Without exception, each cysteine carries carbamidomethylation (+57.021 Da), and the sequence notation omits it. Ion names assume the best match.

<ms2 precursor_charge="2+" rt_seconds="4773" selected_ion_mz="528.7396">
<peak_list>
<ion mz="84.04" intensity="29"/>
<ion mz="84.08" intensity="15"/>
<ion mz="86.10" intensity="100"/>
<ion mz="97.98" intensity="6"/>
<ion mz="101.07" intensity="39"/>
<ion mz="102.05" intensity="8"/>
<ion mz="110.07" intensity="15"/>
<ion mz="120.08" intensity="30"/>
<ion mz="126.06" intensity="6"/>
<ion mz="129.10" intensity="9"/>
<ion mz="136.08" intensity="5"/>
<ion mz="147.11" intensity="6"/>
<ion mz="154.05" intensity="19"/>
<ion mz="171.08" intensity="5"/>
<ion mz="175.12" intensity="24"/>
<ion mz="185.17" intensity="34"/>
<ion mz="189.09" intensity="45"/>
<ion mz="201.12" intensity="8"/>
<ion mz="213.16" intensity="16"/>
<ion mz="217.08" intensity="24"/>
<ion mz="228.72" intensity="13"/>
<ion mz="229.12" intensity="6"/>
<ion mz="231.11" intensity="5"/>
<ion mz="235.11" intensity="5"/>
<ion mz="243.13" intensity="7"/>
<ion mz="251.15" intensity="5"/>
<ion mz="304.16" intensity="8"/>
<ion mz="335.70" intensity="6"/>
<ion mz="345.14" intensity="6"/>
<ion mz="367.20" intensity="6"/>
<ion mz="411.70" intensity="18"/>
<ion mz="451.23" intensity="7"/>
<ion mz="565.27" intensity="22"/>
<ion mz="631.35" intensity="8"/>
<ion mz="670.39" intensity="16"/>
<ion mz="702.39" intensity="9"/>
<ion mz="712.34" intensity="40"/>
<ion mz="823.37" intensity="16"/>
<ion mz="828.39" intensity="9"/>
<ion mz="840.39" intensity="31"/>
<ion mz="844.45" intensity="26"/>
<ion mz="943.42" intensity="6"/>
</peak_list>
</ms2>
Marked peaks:
84.04	imm. E-H2O
101.07	imm. Q
102.05	imm. E
120.08	imm. F
175.12	y1
189.09	a2
217.08	b2
304.16	y2
345.14	b3
411.70	y6-H2O^2+
451.23	y3
565.27	y4
712.34	y5
823.37	y6-NH3
840.39	y6
Peptide: SEQFNFER [confident]
PTMs: none | Molecular formula: C46H65N13O16 | Calculated mass: 1055.4672 Da | Mass error: -2.4 ppm | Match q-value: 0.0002 | Protein: Kinesin-like protein unc-104 (unc-104, P23678) | Residues: 1000-1007 | Species: Caenorhabditis elegans | Measured neutral mass: 1055.465 Da

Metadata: The sample was prepared from Caenorhabditis elegans. Recorded for this sample: material: whole animals, neuronal proteins labelled by TurboID; genotype: pan-neuronal pkc-1(A160E) gain of function; pan-neuronal TurboID; time: young adult; extract: streptavidin-enriched proteins, total peptides. enzyme=trypsin. Instrument and fragmentation method: Q Exactive HF, HCD.